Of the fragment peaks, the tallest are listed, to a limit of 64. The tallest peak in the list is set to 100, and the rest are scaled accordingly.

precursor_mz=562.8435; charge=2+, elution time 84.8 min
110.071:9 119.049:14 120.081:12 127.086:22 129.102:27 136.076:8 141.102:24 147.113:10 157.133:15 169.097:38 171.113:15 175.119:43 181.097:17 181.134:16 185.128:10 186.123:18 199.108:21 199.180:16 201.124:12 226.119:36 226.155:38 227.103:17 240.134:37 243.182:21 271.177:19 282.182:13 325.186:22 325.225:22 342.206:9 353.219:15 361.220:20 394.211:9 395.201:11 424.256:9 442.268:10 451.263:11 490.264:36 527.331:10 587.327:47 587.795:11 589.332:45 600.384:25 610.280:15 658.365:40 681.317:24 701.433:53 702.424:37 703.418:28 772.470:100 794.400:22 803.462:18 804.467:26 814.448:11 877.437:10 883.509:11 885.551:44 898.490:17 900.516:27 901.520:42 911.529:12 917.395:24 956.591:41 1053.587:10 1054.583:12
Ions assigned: [(175.119, "y1 +R"), (600.384, "y6"), (701.433, "y7 +T"), (772.470, "y8 +A"), (885.551, "y9 +I"), (956.591, "y10 +A"), (527.331, "y11++ +P"), (169.097, "b2 +AP"), (240.134, "b3 +A"), (353.219, "b4 +I"), (424.256, "b5 +A"), (141.102, "a2"), (325.225, "a4"), (282.182, "PAI internal")]
Call: APAIATGLALAR
Confidence in the match: 99%
Formula: C50H89N15O14; Theoretical neutral mass: 1123.6713 Da; From protein: 2-oxoglutarate oxidoreductase subunit KorB (korB, O53181); Location: 110-121; Organism: Mycobacterium tuberculosis; Neutral mass: 1123.672 Da; Residues whose order the peaks leave open: G7-A11

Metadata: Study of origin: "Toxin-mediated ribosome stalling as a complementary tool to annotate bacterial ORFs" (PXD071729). Derived from Mycobacterium tuberculosis H37Rv. For digestion, trypsin was used. The instrument in this experiment was Orbitrap Eclipse.